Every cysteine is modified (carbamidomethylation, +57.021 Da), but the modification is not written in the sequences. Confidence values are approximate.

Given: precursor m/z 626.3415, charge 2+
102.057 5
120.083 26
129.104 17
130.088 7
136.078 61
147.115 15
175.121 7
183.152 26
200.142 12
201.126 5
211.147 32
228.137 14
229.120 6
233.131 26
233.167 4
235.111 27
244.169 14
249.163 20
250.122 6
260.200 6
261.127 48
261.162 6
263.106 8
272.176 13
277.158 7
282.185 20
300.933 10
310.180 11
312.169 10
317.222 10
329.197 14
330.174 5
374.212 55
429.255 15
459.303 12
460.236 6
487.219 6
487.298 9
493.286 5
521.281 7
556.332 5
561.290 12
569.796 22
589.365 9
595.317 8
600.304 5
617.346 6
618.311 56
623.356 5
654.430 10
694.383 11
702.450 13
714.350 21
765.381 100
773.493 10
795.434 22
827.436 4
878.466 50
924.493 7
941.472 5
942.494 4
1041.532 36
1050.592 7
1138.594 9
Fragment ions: 175.121: y1 | 329.197: y3 | 460.236: y4 | 561.290: y5 | 618.311: y6 | 765.381: y7 | 878.466: y8 | 1041.532: y9 | 1138.594: y10 | 569.796: y10^2+ | 211.147: b2 | 374.212: b3 | 487.298: b4 | 312.169: y3-17 | 600.304: y6-18 | 183.152: a2 | 459.303: a4 | 233.131: internal PY-28 | 233.167: internal IF-28 | 249.163: internal YI-28 | 261.127: internal PY | 261.162: internal IF | 277.158: internal YI | 521.281: internal PYIF | 120.083: F immonium | 136.078: Y immonium
Likeliest peptide: LPYIFGTMPGR (0.99)
PTMs: none
Theoretical neutral mass: 1250.6482 Da
Precursor error: +16.2 ppm
Protein: NAD(P)-dependent oxidoreductase (RAK27_09395, A0AAW9K634)
Taxon: Carnobacterium maltaromaticum
Residues the ladder does not order: P9-G10

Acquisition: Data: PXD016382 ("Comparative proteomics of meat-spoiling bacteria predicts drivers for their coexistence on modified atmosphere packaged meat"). Conditions of this sample: material: bacterial cells; medium: meat simulation medium; time: exponential growth phase. Digestion enzyme: trypsin. Setup: Q Exactive HF-X, HCD.